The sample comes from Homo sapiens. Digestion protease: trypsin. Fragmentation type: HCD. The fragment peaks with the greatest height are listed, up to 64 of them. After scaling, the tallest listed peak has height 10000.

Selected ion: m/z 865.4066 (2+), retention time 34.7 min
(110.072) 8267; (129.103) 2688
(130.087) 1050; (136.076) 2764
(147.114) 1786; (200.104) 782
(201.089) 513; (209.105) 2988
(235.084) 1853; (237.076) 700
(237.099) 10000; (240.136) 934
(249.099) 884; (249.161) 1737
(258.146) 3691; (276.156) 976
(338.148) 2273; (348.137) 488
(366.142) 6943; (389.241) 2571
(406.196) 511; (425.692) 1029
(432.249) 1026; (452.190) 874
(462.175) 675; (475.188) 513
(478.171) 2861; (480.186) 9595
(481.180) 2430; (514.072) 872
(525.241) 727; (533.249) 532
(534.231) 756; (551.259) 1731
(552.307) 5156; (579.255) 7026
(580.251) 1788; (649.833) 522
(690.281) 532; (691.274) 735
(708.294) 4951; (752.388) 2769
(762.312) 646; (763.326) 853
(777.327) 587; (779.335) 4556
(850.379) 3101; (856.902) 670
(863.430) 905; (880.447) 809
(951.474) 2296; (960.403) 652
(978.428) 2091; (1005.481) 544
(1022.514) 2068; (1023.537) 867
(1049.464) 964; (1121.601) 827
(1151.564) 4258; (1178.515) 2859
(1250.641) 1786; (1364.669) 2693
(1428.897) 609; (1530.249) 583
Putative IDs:
- [Acetyl]-GHENVEAAQAEYIEK | 0.99
Mods: acetylation on the N-terminus
Chemical formula: C74H112N20O28
Calculated mass: 1728.7955 Da
Mass error: +1.8 ppm
Bond coverage: 13 of 14
Protein: Propionyl-CoA carboxylase beta chain, mitochondrial (PCCB, P05166)
Residues: 475-489
Measured neutral mass: 1728.799 Da
Fragment assignments:
ion	m/z
y1	147.114
y2	276.156
y3	389.241
y4	552.307
y6	752.388
y7	880.447
y8	951.474
y9	1022.514
y10	1151.564
y11	1250.641
y12	1364.669
b2	237.099
b3	366.142
b4	480.186
b5	579.255
b6	708.294
b7	779.335
b8	850.379
b8^2+	425.692
b9	978.428
b10	1049.464
b10^2+	525.241
b11	1178.515
y1-18	129.103
y1-17	130.087
y2-18	258.146
y7-17	863.430
y9-17	1005.481
b3-18	348.137
b4-18	462.175
b6-18	690.281
b6-17	691.274
b7-17	762.312
a2	209.105
a3	338.148
a4	452.190
a5	551.259
precursor-17^2+	856.902
internal AQ	200.104
internal EA	201.089
internal EYI	406.196
imm(H)	110.072
imm(Y)	136.076